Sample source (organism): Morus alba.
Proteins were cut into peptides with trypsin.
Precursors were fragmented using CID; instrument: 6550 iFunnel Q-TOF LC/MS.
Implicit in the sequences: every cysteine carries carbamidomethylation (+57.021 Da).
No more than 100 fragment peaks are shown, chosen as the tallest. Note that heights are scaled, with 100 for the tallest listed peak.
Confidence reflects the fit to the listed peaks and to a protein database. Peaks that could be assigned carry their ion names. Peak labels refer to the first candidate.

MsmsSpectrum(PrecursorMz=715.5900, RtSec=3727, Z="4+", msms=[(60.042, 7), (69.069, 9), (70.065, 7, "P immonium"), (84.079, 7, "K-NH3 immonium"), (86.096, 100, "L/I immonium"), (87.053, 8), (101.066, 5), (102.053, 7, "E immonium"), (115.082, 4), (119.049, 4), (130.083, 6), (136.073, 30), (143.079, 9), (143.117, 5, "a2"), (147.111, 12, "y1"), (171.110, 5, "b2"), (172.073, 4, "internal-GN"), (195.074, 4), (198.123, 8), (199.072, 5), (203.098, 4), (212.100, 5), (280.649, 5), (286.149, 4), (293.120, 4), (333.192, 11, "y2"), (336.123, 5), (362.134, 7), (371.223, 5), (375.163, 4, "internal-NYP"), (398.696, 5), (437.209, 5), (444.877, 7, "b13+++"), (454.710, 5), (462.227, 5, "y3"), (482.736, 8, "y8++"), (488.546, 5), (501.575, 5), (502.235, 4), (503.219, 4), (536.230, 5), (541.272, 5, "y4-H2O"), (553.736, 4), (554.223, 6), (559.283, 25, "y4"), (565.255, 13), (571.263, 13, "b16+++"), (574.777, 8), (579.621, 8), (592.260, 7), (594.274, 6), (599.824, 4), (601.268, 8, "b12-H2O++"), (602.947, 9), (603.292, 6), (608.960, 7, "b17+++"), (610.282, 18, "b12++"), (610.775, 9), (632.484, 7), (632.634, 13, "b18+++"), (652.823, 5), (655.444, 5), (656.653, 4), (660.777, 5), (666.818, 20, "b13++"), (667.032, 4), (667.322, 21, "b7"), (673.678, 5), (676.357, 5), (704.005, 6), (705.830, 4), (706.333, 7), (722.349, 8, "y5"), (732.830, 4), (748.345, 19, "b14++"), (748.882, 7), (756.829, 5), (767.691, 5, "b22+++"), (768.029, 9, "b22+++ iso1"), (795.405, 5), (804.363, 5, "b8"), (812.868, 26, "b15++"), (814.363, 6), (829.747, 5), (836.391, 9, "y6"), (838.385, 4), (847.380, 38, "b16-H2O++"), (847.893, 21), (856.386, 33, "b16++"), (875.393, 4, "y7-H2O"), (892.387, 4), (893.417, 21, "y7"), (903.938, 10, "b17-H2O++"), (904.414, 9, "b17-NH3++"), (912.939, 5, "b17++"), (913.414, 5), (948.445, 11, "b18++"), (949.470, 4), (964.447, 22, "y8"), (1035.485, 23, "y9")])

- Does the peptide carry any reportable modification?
  The answer is no.

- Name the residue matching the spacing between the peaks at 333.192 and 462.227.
  That is a gap of 129.035, so it matches glutamate (E) (residue mass 129.043).

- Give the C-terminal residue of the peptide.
  K = lysine.

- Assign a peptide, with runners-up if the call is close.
  IGGTNHSHATQDLYESIAAGNYPEWK (high)